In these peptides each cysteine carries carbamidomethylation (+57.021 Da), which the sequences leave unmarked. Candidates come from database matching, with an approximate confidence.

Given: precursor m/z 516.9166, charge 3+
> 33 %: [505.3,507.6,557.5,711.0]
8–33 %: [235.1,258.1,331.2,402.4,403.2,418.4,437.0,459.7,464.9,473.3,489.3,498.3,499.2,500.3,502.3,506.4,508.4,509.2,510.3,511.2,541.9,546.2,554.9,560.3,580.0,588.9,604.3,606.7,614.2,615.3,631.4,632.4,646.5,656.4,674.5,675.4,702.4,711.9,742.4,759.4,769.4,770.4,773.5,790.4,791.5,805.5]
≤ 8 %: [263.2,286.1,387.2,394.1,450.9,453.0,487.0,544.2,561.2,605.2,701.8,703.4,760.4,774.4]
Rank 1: KEDEEKWVPCTK
P(correct): 0.99
Modified residues: only the fixed ones; Chemical formula: C67H105N17O23S; Calculated mass: 1547.7290 Da; Error: -0.7 ppm; Share of listed intensity explained: 33%; Bond coverage: 7 of 11; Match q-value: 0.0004; Protein match: Small ribosomal subunit protein uS5 (CHLRE_01g039250v5, A0A2K3E794); Position in protein: 52-63; Taxon: Chlamydomonas reinhardtii; Residues whose order the peaks leave open: E5-K6, P9-K12
Interpreted peaks: y4 505.3 | y5 604.3 | y6 790.4 | y9^2+ 588.9 | y10^2+ 646.5 | y11^2+ 711.0 | b4 502.3 | b6 759.4 | b7^2+ 473.3 | y7-18^2+ 450.9 | b5-17 614.2 | parent-18^3+ 511.2 | y4 iso1 506.4 | y5 iso1 605.2 | b6 iso1 760.4 | y6 iso1 791.5

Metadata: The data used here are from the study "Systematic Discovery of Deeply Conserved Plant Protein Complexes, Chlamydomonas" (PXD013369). Biological source: Chlamydomonas reinhardtii. Co-fractionation mass spectrometry (CF-MS) of Chlamydomonas reinhardtii native protein extracts, used to find conserved plant protein complexes. Whole-organism extract of strain UTEX 90 was separated by size exclusion and by ion exchange chromatography. An attempted nuclear extract of the cell-wall-less strain UTEX 2337 was separated by size exclusion. Each fraction was analysed by LC-MS/MS. Sample details: run type: fraction series; strain: UTEX 2337 (cell wall-less); material: whole cells; extract: nuclear extract (CelLytic PN kit); method: size exclusion fractionation (BioSep-SEC-s4000), Orbitrap Fusion; fraction: 27. Proteolysis was carried out with trypsin. Low-resolution MS/MS; allow 0.5 m/z on fragment masses.